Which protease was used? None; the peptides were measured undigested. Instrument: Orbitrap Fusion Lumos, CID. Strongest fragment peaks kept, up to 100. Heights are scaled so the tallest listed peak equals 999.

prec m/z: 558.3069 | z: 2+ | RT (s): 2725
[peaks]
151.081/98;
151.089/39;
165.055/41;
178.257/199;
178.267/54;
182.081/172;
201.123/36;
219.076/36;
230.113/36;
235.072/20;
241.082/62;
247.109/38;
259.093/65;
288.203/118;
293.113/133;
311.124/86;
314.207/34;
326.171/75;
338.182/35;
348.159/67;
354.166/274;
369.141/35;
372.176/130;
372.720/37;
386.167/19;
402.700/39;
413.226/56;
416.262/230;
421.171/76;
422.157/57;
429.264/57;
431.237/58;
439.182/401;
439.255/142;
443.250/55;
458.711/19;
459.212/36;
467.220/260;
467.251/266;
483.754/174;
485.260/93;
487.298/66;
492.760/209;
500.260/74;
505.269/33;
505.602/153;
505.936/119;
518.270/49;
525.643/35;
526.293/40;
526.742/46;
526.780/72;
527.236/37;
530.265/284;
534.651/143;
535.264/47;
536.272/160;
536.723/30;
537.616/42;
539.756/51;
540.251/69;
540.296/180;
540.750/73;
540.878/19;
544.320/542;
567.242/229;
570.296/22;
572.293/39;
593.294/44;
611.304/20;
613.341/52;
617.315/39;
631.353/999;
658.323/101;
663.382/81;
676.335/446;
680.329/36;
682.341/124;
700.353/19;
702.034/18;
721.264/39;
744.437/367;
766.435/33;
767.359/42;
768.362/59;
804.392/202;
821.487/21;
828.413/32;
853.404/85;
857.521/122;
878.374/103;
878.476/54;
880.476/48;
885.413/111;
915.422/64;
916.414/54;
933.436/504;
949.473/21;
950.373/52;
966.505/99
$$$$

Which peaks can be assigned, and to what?
y2 = 288.20, y3 = 416.26, y4 = 487.30, y5 = 544.32, y6 = 631.35, y7 = 744.44, y7 2+ = 372.72, y8 = 857.52, y8 2+ = 429.26, b2 = 259.09, b3 = 372.18, b4 = 485.26, b5 = 572.29, b7 = 700.35, b8 = 828.41, b9 2+ = 492.76, y6-H2O = 613.34, b2-H2O = 241.08, b3-H2O = 354.17, b4-H2O = 467.25, b6-H2O = 611.30, b7-H2O = 682.34, b9-H2O = 966.51, b9-H2O 2+ = 483.75, internal ILS = 314.21, internal GAQR = 413.23, internal EILS = 443.25

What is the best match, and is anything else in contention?
EEILSGAQRI [confident]
Probably co-isolated: VM[Oxidation]TSLQQEY/2 at m/z 557.76, with y1 = 182.08, y2 = 311.12, b3 = 348.16, y3 = 439.18, y4 = 567.24, b6 = 676.34, y5 = 680.33, y6 = 767.36, b7 = 804.39, b8 = 933.44